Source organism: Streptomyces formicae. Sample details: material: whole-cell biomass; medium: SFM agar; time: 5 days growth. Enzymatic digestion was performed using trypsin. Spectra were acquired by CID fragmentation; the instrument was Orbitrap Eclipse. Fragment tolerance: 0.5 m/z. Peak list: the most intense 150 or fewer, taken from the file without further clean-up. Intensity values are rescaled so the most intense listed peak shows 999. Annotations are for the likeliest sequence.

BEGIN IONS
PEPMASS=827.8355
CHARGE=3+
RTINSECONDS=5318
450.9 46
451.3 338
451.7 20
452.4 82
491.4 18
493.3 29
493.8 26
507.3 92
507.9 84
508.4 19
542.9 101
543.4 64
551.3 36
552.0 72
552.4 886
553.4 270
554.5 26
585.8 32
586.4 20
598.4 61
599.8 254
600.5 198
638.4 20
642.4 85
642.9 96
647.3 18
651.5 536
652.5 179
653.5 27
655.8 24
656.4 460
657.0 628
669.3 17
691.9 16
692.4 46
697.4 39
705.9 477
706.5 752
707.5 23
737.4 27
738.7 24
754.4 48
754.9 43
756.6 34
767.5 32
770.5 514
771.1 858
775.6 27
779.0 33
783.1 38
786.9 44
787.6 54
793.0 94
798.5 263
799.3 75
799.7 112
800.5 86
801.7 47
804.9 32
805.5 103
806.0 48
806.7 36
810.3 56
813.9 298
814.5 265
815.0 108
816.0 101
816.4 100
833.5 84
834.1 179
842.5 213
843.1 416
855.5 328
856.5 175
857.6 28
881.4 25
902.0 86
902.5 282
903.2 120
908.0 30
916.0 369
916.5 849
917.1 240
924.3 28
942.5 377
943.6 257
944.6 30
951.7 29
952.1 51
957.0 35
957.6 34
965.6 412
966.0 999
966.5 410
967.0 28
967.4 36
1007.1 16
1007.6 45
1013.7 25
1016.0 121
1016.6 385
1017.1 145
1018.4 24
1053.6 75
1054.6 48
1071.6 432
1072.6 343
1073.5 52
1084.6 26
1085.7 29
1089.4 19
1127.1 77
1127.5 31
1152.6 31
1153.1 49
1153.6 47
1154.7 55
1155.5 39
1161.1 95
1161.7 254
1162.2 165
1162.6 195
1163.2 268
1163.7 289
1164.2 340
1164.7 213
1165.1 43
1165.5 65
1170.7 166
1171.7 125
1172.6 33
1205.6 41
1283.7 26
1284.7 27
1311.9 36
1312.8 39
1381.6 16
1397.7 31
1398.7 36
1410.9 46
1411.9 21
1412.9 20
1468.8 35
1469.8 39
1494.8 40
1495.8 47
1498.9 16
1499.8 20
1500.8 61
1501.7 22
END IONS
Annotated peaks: 966.0 b12 2+; 552.4 y2; 651.5 y3; 770.5 b8 2+; 705.9 b7 2+; 656.4 b6 2+; 1071.6 y7; 1016.6 b13 2+; 942.5 y6; 916.0 b11 2+; 1072.6 y7 isotope; 451.3 y1; 855.5 y5; 813.9 b9 2+; 553.4 y2 isotope; 798.5 y4; 943.6 y6 isotope; 599.8 b5 2+; 842.5 b10 2+; 652.5 y3 isotope; 856.5 y5 isotope; 1170.7 y8; 1171.7 y8 isotope; 542.9 b4 2+; 507.3 b3 2+; 642.4 y9 2+; 833.5 b10-H2O 2+; 799.3 y4 isotope; 1410.9 b7; 1469.8 y11 isotope; 1311.9 b6; 1468.8 y11; 585.8 y8 2+; 1283.7 y9; 1013.7 b3; 1411.9 b7 isotope
Leading candidate: [+304.2071]-K[+304.2071]YIANLVESGFVTK[+304.2071] [99%]
Elemental formula: C97[13C]21H192N20[15N]6O30
Mass error: +0.9 ppm
Matched intensity: 45%
Bonds covered: 11 of 13
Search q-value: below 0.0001
Taxon: Streptomyces formicae
Order not fixed by the main ion series: K1-I3